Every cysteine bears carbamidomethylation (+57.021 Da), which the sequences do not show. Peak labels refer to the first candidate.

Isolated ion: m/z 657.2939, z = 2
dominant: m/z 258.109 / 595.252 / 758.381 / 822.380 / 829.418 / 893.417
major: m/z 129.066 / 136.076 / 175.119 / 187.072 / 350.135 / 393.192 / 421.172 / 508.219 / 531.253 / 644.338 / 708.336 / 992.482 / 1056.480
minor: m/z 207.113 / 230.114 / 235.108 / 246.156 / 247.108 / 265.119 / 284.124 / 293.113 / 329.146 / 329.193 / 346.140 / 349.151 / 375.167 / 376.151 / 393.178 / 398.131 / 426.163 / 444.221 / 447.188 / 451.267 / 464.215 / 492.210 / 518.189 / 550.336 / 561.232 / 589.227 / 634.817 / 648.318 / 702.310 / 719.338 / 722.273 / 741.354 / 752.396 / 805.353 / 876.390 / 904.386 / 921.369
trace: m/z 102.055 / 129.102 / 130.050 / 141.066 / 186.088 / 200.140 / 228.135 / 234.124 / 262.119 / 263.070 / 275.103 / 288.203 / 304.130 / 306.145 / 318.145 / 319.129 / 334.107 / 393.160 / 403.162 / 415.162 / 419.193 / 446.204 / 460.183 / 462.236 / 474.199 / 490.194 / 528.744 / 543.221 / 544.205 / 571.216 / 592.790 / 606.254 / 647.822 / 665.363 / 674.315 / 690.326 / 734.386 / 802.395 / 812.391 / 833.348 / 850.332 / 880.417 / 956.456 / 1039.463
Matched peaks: 175.119 y1 +R, 246.156 y2 +A, 393.192 y3 +M[+15.9949], 508.219 y4 +D, 595.252 y5 +S, 708.336 y6 +L, 822.380 y7 +N, 893.417 y8 +A, 1056.480 y9 +Y, 528.744 y9++, 129.066 b2 +AG, 258.109 b3 +E, 421.172 b4 +Y, 492.210 b5 +A, 606.254 b6 +N, 719.338 b7 +L, 329.193 y3-CH4SO, 444.221 y4-CH4SO, 531.253 y5-CH4SO, 644.338 y6-CH4SO, 690.326 y6-H2O, 758.381 y7-CH4SO, 805.353 y7-NH3, 829.418 y8-CH4SO, 876.390 y8-NH3, 992.482 y9-CH4SO, 1039.463 y9-NH3, 403.162 b4-H2O, 474.199 b5-H2O, 589.227 b6-NH3, 702.310 b7-NH3, 230.114 a3, 393.178 a4, 464.215 a5, 186.088 internal AN, 187.072 internal GE, 200.140 internal NL-CO, 207.113 internal YA-CO, 228.135 internal NL, 235.108 internal YA, 263.070 internal DM[+15.9949], 265.119 internal EY-CO, 275.103 internal EY-H2O, 293.113 internal EY, 334.107 internal DM[+15.9949]A, 349.151 internal YAN, 350.135 internal GEY, 462.236 internal YANL, 102.055 imm(E), 136.076 imm(Y)
Best match: AGEYANLSDM[+15.9949]AR
Confidence: high, 99%
Monoisotopic mass: 1312.5718 Da; Precursor error: +1.1 ppm; Cleavages seen: 10 of 11; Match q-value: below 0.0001; Measured neutral mass: 1312.573 Da; Residues whose order the peaks leave open: A1-G2

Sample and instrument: The study covers Sulfurospirillum multivorans and Sulfurospirillum cavolei NBRC 109482. The sample: material: cells; extract: crude extract, short SDS gel cleanup. The digest was prepared with trypsin. The peptide ions were fragmented by HCD; the mass spectrometer was Orbitrap Fusion.